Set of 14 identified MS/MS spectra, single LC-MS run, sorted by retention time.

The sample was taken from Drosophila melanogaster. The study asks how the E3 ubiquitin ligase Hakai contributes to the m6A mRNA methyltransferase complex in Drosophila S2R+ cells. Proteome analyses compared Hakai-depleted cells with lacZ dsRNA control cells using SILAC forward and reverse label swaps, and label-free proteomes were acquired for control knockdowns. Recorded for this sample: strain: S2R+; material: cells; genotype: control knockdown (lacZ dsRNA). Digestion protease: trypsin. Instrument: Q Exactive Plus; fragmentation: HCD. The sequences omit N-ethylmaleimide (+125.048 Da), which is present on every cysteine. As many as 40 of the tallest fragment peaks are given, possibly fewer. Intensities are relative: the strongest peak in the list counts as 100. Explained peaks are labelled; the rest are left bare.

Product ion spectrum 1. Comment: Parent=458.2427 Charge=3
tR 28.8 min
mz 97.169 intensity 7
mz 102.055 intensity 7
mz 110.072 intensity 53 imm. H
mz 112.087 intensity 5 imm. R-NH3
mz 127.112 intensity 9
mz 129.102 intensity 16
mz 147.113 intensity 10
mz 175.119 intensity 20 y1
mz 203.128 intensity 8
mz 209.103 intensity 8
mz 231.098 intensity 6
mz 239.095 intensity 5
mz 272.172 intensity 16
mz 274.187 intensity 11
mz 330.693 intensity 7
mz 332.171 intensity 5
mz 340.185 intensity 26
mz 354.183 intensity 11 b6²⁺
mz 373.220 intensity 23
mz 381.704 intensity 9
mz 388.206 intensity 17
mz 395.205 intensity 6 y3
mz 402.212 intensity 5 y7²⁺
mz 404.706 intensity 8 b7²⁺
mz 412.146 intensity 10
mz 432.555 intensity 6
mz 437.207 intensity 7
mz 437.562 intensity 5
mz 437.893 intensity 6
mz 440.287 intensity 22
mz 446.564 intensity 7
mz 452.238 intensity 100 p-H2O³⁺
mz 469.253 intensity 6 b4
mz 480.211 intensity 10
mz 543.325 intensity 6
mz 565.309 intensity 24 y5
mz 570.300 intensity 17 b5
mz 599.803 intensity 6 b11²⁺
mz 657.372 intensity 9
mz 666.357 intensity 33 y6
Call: RPTNTHTGLGYR
Estimated confidence: confident, 99%
Formula: C58H93N21O18 | Precursor error: +4.0 ppm | Source protein: ATP-dependent RNA helicase DDX42 (DmRH27, Q9VTC1)

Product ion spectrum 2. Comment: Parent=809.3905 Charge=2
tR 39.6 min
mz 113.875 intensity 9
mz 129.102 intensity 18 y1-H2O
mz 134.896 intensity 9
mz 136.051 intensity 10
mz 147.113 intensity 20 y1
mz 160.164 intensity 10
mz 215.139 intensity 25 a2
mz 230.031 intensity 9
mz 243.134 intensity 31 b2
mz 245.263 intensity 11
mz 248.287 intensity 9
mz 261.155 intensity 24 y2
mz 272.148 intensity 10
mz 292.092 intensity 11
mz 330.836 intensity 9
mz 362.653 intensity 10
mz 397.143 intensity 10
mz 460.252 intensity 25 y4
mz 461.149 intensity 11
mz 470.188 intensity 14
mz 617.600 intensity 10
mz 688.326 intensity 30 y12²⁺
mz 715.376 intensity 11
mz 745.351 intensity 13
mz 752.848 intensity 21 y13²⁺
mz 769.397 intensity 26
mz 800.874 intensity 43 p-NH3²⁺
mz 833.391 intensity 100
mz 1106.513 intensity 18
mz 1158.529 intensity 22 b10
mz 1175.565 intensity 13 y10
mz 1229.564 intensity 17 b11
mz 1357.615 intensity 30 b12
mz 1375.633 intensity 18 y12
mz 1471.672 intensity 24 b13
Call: LEAETAEREEAQNK
Estimated confidence: confident, 99%
Formula: C65H108N20O28 | Precursor error: +1.4 ppm | Source protein: Mushroom body defect, isoform H (mud, Q8IR55)

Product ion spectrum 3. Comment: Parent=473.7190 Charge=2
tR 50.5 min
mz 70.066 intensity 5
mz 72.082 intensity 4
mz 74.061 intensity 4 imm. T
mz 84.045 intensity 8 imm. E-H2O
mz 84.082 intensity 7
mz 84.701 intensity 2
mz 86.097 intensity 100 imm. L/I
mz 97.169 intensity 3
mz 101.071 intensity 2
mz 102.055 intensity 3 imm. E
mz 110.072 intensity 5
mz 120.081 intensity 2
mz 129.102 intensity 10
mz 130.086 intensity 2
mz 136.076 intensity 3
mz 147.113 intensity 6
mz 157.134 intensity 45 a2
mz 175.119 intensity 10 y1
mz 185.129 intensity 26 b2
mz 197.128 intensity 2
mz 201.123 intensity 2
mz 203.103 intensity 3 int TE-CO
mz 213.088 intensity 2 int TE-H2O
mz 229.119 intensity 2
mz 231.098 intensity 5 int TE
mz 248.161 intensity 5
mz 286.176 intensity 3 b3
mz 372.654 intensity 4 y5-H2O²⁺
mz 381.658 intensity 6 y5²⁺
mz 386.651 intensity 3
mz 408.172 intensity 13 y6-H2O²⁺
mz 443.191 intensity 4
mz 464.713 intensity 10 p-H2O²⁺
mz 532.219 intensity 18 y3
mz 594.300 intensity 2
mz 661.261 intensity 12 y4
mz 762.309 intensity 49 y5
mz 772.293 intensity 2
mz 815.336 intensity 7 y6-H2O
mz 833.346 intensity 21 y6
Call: LATECER
Estimated confidence: confident, 99%
Formula: C38H63N11O15S | Precursor error: +0.9 ppm | Source protein: Kinesin heavy chain (Khc, P17210)

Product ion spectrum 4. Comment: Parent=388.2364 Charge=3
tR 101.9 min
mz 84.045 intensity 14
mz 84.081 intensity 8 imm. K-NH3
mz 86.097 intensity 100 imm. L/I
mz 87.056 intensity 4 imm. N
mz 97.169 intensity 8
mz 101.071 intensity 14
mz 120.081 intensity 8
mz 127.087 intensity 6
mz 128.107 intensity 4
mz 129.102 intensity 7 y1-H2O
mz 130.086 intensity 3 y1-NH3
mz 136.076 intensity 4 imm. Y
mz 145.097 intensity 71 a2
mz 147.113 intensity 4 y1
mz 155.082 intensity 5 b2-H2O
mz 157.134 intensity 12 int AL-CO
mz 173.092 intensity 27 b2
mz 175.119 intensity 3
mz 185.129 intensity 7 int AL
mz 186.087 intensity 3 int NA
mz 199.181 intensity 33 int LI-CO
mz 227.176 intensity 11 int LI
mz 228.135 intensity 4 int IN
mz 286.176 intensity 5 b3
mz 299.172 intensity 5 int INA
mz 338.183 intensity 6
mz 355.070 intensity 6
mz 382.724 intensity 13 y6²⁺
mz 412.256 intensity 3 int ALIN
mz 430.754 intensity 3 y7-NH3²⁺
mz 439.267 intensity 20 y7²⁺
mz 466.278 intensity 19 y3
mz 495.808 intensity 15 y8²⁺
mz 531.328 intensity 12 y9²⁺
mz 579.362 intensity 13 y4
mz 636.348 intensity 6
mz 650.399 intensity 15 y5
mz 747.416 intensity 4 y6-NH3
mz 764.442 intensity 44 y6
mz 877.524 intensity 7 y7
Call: TALINAIYRK
Estimated confidence: confident, 99%
Formula: C53H91N15O14 | Precursor error: +0.3 ppm

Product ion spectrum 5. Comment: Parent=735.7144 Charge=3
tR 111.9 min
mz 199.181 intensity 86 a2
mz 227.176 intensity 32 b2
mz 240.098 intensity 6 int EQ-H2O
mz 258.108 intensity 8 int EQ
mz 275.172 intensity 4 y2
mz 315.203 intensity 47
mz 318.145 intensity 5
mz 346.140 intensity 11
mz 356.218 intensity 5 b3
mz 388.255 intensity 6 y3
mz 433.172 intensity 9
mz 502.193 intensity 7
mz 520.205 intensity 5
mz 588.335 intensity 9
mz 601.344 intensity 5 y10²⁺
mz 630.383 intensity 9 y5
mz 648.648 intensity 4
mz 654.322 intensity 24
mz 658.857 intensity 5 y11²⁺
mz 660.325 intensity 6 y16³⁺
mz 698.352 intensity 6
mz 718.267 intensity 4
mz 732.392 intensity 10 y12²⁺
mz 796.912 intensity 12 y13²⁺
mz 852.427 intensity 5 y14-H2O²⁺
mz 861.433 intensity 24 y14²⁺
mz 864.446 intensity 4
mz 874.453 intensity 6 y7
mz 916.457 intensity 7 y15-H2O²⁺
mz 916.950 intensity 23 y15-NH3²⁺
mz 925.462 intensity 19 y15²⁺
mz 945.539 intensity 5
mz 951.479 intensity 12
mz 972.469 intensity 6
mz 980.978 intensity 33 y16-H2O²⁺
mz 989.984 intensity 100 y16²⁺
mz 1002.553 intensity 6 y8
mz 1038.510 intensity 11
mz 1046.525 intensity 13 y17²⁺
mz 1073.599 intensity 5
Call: LIEQEEFDAKKEDLELQK
Estimated confidence: confident, 99%
Formula: C97H157N23O35 | Precursor error: +0.1 ppm | Source protein: MMS19 nucleotide excision repair protein (Mms19, Q95U54)

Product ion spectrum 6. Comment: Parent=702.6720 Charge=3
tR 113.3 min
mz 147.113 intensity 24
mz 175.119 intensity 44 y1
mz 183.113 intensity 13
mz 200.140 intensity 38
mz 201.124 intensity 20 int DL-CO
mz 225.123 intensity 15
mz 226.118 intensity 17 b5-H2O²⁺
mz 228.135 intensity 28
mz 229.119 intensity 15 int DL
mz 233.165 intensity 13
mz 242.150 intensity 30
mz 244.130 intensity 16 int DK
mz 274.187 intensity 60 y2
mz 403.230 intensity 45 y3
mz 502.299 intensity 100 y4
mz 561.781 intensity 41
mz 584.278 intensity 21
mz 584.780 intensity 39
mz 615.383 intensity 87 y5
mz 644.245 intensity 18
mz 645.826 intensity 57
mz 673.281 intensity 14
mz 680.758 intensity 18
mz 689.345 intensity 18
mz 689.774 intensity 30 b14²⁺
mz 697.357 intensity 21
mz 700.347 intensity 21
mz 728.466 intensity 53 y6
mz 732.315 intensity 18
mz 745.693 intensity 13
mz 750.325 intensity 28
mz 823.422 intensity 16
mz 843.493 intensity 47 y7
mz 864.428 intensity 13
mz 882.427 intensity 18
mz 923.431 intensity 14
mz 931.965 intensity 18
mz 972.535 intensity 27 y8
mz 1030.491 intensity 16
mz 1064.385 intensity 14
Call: ADKPGGTTSGDM[Oxidation]EDLLVEVR
Estimated confidence: fairly confident, 90%
Formula: C86H144N24O35S | Precursor error: -0.2 ppm | Source protein: Fragile X messenger ribonucleoprotein 1, isoform G (Fmr1, A0A0B4K618)

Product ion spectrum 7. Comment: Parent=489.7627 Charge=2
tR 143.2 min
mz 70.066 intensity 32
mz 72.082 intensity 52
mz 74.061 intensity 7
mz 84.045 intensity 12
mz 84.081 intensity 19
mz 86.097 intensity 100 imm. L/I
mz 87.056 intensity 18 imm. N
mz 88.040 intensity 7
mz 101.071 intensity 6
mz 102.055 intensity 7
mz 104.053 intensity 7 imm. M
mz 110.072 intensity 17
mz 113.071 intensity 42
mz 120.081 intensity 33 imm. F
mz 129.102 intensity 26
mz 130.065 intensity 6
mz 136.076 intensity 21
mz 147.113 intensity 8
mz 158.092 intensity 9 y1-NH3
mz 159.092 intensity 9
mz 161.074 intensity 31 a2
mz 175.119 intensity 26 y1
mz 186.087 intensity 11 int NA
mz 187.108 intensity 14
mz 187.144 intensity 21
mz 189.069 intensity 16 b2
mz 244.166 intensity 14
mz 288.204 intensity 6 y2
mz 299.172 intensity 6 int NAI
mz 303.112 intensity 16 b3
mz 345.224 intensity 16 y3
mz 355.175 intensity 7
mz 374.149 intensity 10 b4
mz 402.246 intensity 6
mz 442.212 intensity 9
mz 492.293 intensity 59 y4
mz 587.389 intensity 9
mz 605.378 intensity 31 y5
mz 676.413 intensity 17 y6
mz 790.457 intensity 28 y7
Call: GMNAIFGLR
Estimated confidence: confident, 99%
Formula: C43H71N13O11S | Precursor error: -0.8 ppm

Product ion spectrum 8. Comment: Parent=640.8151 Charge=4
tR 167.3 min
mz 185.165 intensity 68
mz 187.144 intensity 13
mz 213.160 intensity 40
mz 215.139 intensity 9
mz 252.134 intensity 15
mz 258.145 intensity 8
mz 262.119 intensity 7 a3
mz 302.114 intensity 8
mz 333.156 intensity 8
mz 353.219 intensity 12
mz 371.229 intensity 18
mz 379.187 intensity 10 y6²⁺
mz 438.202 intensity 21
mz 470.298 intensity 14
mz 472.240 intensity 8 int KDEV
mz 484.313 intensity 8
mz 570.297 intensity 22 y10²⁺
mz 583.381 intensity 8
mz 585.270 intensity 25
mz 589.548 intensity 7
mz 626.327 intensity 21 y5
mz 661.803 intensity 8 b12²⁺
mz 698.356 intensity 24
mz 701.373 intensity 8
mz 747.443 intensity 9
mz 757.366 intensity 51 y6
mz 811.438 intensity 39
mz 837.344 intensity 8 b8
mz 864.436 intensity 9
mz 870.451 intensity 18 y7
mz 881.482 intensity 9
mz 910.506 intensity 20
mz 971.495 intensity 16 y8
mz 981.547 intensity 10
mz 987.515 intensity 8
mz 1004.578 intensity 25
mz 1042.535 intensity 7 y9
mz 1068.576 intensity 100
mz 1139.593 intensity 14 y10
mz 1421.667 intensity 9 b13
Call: AAM[Oxidation]EEFAAIKDEVPATIMDNHLK
Estimated confidence: fairly confident, 90%
Formula: C111H178N28O37S2 | Precursor error: -1.4 ppm | Source protein: Brahma associated protein 155 kDa (mor, Q9VF03)
Another precursor seems to contribute: IVSAVLLFGSM[Oxidation]K (2+), giving 213.160 [b2] | 371.229 [b4] | 438.202 [y4] | 470.298 [b5] | 583.381 [b6] | 585.270 [y5] | 698.356 [y6] | 811.438 [y7] | 910.506 [y8] | 981.547 [y9] | 1068.576 [y10]

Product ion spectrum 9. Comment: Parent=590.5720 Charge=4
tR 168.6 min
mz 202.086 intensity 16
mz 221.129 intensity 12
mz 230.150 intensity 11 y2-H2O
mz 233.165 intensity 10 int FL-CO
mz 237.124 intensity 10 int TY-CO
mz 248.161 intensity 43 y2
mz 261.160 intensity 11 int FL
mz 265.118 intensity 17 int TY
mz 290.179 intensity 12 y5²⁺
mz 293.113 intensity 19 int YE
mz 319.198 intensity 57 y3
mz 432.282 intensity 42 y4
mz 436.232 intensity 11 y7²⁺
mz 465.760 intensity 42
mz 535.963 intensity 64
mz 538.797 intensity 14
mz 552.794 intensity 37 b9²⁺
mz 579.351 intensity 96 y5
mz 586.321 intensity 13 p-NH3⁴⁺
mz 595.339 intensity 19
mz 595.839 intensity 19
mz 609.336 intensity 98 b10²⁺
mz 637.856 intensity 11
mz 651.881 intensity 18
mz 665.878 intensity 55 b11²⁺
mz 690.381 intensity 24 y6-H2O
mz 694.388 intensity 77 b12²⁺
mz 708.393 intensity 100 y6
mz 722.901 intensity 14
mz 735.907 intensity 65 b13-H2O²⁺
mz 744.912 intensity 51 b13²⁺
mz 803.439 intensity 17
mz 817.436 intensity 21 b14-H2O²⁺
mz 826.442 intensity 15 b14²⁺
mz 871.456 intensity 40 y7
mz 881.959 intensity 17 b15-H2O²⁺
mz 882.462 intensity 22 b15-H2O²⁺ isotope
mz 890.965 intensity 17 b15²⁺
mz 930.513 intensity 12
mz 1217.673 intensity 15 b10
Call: VDKHERPELLLGTYEFLATK
Estimated confidence: confident, 99%
Formula: C108H171N27O32 | Precursor error: +0.2 ppm | Source protein: Secretory 24CD, isoform C (Sec24CD, M9PC99)

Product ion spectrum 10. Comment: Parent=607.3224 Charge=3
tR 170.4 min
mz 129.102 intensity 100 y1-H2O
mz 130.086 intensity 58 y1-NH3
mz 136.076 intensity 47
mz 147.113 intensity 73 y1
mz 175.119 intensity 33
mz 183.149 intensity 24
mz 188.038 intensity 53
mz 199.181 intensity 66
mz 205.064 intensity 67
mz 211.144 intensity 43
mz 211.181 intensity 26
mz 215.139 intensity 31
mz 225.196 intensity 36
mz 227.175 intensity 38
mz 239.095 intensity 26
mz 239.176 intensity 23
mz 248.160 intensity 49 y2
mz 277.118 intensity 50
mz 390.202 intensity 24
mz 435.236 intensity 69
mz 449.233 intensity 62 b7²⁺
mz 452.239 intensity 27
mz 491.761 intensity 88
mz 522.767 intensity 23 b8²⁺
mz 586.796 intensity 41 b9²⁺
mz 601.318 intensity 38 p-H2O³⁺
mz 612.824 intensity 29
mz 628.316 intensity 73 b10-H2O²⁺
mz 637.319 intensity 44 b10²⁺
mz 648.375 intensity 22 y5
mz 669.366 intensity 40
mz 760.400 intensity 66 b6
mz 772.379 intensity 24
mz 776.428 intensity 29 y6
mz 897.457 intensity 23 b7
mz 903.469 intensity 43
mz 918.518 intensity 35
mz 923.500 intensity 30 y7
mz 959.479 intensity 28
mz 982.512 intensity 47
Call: FLRDLDHFQTWLTK
Estimated confidence: confident, 99%
Formula: C86H126N22O22 | Precursor error: +2.0 ppm | Source protein: Spectrin beta chain (beta-Spec, Q00963)

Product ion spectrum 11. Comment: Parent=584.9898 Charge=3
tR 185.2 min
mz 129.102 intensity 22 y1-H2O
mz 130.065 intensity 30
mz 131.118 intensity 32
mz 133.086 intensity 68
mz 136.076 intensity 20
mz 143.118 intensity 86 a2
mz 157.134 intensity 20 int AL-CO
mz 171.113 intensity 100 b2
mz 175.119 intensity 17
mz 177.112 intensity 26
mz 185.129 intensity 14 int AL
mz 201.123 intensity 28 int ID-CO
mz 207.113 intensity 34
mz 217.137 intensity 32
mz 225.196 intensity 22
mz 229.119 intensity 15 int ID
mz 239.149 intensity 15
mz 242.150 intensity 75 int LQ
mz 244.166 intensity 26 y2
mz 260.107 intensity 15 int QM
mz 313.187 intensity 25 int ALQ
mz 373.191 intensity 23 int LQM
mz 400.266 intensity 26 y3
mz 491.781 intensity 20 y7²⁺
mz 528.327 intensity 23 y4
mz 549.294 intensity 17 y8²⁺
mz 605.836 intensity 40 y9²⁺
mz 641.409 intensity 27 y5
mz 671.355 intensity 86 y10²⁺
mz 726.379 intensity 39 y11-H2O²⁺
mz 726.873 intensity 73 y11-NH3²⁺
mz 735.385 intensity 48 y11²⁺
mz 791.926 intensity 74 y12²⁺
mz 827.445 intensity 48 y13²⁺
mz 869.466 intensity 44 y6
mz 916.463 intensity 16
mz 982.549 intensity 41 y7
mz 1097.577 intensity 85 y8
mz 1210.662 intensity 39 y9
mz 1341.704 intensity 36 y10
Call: VALQMIDLCLQRPK
Estimated confidence: confident, 99%
Formula: C77H133N21O21S2 | Precursor error: +2.8 ppm

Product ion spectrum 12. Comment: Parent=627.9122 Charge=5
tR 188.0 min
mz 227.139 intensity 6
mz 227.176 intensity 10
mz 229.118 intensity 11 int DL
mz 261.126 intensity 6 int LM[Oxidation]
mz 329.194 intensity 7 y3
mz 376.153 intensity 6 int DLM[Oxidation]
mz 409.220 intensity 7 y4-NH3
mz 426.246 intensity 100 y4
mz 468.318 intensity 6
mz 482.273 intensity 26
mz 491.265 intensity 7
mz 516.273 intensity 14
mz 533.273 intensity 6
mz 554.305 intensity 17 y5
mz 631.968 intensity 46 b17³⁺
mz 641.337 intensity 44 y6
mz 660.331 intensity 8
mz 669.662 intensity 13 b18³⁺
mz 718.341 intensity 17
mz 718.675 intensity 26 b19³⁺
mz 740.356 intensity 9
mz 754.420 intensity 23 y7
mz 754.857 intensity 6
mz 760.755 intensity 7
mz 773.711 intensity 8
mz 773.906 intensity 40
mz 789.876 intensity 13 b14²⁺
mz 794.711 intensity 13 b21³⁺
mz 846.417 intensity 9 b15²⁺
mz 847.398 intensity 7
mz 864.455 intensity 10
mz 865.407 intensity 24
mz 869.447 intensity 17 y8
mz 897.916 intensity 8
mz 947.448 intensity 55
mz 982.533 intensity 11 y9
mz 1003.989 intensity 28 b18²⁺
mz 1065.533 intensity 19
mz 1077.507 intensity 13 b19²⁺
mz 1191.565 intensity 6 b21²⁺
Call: VSEAFHYLSHAQHAISDLM[Oxidation]LDLSQPGPR
Estimated confidence: fairly confident, 90%
Formula: C138H211N39O43S | Precursor error: +0.1 ppm

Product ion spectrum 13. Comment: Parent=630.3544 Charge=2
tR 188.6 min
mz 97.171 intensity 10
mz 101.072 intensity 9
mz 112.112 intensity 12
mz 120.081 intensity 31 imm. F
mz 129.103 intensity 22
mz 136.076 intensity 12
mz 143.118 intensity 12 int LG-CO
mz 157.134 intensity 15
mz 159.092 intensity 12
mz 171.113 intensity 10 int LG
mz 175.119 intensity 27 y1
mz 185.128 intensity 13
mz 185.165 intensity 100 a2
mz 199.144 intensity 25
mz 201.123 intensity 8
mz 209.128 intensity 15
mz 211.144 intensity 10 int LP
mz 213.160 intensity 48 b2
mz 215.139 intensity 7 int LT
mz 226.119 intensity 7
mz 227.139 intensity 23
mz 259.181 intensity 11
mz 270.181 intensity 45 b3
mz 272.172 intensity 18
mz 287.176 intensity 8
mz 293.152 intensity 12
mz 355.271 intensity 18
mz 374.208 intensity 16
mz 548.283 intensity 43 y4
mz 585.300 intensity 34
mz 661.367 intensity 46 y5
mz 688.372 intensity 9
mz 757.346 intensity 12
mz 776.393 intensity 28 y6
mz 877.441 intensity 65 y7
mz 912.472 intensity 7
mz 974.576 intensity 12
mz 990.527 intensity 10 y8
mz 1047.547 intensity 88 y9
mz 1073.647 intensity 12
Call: VLGLTDLPFER
Estimated confidence: confident, 99%
Formula: C58H94N14O17 | Precursor error: +1.7 ppm

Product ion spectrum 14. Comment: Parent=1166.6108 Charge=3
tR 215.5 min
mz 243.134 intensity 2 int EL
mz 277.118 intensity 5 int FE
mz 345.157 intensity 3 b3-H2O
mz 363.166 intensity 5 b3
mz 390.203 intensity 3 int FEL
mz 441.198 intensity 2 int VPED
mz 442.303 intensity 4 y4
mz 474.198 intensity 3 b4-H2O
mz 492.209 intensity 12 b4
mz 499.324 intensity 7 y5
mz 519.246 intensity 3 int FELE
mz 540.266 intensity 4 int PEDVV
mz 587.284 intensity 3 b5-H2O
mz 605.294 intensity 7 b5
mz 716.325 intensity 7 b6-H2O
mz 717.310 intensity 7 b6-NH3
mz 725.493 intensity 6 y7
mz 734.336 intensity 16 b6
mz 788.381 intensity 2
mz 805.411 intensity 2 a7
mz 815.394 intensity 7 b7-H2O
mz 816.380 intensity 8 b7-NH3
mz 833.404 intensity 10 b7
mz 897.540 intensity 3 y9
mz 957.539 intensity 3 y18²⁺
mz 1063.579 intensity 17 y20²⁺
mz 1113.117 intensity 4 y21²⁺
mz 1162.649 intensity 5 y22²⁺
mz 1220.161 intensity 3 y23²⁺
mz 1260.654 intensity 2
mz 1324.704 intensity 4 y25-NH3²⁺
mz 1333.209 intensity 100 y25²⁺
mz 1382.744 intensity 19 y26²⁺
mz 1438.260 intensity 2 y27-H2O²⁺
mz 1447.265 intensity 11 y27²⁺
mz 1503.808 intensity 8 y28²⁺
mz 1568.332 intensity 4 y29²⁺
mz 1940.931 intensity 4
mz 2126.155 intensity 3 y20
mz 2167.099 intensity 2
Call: NTFELEVPEDVVPDSERVEFGLVGDLLGPVVK
Estimated confidence: fairly confident, 90%
Formula: C158H249N37O52 | Precursor error: +3.7 ppm